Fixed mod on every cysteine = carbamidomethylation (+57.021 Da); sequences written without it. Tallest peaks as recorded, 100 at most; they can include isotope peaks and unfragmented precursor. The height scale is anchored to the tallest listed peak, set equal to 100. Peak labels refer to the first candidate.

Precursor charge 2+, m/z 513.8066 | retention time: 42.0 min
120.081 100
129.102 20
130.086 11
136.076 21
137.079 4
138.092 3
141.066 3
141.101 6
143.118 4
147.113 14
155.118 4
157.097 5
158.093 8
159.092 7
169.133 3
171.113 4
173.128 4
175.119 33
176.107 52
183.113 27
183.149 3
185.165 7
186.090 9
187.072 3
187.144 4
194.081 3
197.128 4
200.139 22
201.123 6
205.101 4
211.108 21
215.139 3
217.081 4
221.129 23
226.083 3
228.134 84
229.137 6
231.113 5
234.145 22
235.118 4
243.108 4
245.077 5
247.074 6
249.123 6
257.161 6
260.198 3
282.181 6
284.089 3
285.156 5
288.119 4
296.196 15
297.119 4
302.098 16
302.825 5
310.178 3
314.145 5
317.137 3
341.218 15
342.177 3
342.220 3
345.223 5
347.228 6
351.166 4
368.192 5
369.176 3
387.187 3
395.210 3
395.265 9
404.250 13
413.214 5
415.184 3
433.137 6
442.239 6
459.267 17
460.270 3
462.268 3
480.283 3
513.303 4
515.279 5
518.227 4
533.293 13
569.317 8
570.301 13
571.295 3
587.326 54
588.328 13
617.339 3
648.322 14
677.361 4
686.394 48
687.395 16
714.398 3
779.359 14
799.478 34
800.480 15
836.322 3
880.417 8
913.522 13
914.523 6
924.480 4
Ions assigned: y1 +R 175.119 | y3 +AV 345.223 | y4 +N 459.267 | y5 +Q 587.326 | y6 +V 686.394 | y7 +L 799.478 | y8 +N 913.522 | b2 +LN 228.134 | b3 +L 341.218 | y1-NH3 158.093 | y2-NH3 257.161 | y4-NH3 442.239 | y5-NH3 570.301 | b2-NH3 211.108 | a2 200.139 | NAV internal 285.156 | QNA internal 314.145 | VQN internal 342.177 | VQNA internal 413.214 | b2 13C 229.137 | b3 13C 342.220 | y4 13C 460.270 | y5 13C 588.328 | y6 13C 687.395 | y7 13C 800.480 | y8 13C 914.523
Candidate: LNLVQNAVR 99%
Modifications: none
Elemental formula: C44H79N15O13
Backbone bonds with an ion: 7 of 8
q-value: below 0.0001
Organism: Proteus mirabilis

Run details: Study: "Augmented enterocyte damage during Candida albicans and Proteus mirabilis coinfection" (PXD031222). The study covers Candida albicans and Proteus mirabilis HI4320. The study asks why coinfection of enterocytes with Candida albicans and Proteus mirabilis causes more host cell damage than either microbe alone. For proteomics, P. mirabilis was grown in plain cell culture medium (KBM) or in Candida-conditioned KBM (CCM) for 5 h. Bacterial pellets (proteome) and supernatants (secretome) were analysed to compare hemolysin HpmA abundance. Experimental condition: strain: HI4320; medium: KBM cell culture medium; treatment: none (unconditioned medium); time: 5 h. Digestion enzyme: trypsin. Recorded on Q Exactive HF.